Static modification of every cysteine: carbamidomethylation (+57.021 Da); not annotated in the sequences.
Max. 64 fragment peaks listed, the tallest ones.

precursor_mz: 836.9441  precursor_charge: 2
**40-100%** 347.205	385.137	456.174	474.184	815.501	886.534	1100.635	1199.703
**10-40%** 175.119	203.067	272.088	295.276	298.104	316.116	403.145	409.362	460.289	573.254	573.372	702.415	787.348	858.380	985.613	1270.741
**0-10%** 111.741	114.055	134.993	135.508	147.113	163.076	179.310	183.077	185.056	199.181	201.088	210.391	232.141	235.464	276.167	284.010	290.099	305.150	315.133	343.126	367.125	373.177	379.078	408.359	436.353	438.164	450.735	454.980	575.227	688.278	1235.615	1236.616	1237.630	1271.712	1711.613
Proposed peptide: [Acetyl]-ASDSAVDVAIEILATR
Est. probability: 0.99
PTMs: acetylation on the N-terminus
Error: +3.4 ppm
From protein: Annexin A9 (ANXA9, O76027)
Protein positions: 128-143
Taxon: Homo sapiens
Observed mass: 1671.874 Da
Peak labels:
b1	114.055
y1	175.119
b2-H2O	183.077
int. SD-H2O	185.056
b2	201.088
int. SD	203.067
int. SDS-H2O	272.088
y2	276.167
int. SDS	290.099
b3-H2O	298.104
b3	316.116
y3	347.205
b4-H2O	385.137
b4	403.145
b5-H2O	456.174
y4	460.289
b5	474.184
b6	573.254
y5	573.372
b7	688.278
y6	702.415
b8	787.348
y7	815.501
b9	858.380
y8	886.534
y9	985.613
y10	1100.635
y11	1199.703
y12	1270.741

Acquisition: Species sampled: Homo sapiens. Cleaved with trypsin. Fragment ions were generated by HCD.